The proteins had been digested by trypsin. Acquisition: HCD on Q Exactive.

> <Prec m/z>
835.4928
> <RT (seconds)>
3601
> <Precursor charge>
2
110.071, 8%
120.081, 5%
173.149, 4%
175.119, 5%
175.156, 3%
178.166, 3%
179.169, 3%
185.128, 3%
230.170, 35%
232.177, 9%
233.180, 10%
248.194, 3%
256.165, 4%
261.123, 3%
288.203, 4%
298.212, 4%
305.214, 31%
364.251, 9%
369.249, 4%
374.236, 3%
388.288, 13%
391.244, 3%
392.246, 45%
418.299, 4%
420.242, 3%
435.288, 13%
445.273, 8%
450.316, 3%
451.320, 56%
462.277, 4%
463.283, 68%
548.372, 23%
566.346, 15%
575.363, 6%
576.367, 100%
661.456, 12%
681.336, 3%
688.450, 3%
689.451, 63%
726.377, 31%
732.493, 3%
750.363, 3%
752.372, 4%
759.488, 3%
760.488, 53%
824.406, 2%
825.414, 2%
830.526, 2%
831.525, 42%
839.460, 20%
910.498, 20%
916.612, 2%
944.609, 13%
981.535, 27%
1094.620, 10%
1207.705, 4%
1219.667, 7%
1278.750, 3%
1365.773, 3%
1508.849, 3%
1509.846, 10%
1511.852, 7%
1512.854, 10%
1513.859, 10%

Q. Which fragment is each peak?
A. 451.32 (y1), 566.35 (y2), 726.38 (y3), 839.46 (y4), 910.50 (y5), 981.54 (y6), 1094.62 (y7), 1207.71 (y8), 1278.75 (y9), 392.25 (b1), 463.28 (b2), 576.37 (b3), 689.45 (b4), 760.49 (b5), 831.53 (b6), 944.61 (b7), 1219.67 (b9), 445.27 (b2-H2O), 364.25 (a1), 435.29 (a2), 548.37 (a3), 661.46 (a4), 732.49 (a5), 916.61 (a7), 185.13 (internal AL), 256.17 (internal IAA), 298.21 (internal ALI), 369.25 (internal ALIA), 305.21 (cleaved tag)

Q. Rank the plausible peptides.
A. [+304.2071]-SALIAALC[+57.0215]DK[+304.2071]
Confidence: secure, 99%